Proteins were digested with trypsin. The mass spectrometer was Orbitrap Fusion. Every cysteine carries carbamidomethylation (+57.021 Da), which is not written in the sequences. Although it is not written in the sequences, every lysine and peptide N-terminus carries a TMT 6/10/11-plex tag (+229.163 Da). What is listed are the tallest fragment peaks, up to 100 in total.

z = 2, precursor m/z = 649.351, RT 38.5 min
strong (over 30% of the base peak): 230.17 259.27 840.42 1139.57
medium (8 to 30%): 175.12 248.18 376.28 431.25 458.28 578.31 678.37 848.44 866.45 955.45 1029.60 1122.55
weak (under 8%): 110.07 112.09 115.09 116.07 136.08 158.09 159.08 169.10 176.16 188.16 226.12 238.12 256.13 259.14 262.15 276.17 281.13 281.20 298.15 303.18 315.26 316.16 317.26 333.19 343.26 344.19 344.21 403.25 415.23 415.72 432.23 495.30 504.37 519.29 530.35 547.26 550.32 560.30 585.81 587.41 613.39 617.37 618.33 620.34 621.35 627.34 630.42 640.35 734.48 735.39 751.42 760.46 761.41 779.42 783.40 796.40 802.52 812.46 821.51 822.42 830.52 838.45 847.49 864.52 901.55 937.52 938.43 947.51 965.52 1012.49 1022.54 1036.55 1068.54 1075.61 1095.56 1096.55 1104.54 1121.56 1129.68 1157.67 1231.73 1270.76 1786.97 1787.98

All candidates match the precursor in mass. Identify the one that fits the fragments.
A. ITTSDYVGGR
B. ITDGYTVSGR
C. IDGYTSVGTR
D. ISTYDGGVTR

Answer: C

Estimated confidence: 0.99
Fragment ions: 175.12 [y1] | 276.17 [y2] | 333.19 [y3] | 519.29 [y5] | 620.34 [y6] | 783.40 [y7] | 840.42 [y8] | 955.45 [y9] | 343.26 [b1] | 458.28 [b2] | 678.37 [b4] | 779.42 [b5] | 866.45 [b6] | 965.52 [b7] | 1022.54 [b8] | 158.09 [y1-NH3] | 259.14 [y2-NH3] | 316.16 [y3-NH3] | 415.23 [y4-NH3] | 822.42 [y8-H2O] | 938.43 [y9-NH3] | 761.41 [b5-H2O] | 848.44 [b6-H2O] | 947.51 [b7-H2O] | 315.26 [a1] | 751.42 [a5] | 838.45 [a6] | 937.52 [a7] | 640.35 [prec-H2O++] | 112.09 [imm(R-NH3)] | 136.08 [imm(Y)] | 230.17 [tag ion]
Further peaks fit a co-eluting peptide: NKEAQQLIEEQR, 3+, precursor 648.70. Ions: 303.18 [y2] | 830.52 [b3] | 901.55 [b4] | 1157.67 [b6] | 1270.76 [b7]